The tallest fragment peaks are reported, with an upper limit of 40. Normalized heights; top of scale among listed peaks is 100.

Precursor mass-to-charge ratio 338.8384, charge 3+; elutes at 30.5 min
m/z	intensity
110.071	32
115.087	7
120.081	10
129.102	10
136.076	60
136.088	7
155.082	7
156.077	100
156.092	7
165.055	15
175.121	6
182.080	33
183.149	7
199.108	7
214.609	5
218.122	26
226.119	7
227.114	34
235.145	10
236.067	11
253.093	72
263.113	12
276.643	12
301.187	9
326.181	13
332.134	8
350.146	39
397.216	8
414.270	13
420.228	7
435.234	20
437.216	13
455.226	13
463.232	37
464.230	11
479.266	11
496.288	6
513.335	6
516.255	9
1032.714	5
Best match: DHPLPEVAH
P(correct): 99%
Modifications: none
Theoretical neutral mass: 1013.4930 Da
Share of listed intensity explained: 54%
From protein: Cytochrome c oxidase subunit 4 isoform 1, mitochondrial (COX4I1, P13073)
Location: 43-51
Species: Homo sapiens
Peptide ends: one end was not made by the enzyme
Order not fixed by the main ion series: D1-H2
Fragment annotation:
110.071	32	immonium H
115.087	7	?
120.081	10	?
129.102	10	?
136.076	60	?
136.088	7	?
155.082	7	?
156.077	100	y1
156.092	7	?
165.055	15	?
175.121	6	?
182.080	33	?
183.149	7	?
199.108	7	?
214.609	5	?
218.122	26	?
226.119	7	?
227.114	34	y2
235.145	10	?
236.067	11	?
253.093	72	b2
263.113	12	?
276.643	12	y5++
301.187	9	?
326.181	13	y3
332.134	8	b3-H2O
350.146	39	b3
397.216	8	?
414.270	13	?
420.228	7	?
435.234	20	a4
437.216	13	y4-H2O
455.226	13	y4
463.232	37	b4
464.230	11	?
479.266	11	?
496.288	6	?
513.335	6	?
516.255	9	?
1032.714	5	?

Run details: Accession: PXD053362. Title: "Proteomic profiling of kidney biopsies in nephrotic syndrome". Sample organism: Homo sapiens. Sample details: material: laser-microdissected kidney biopsy tissue (FFPE); clinical group: idiopathic nephrotic syndrome. Enzymatic digestion was performed using trypsin. Acquisition details: instrument Orbitrap Exploris 480, fragmentation HCD.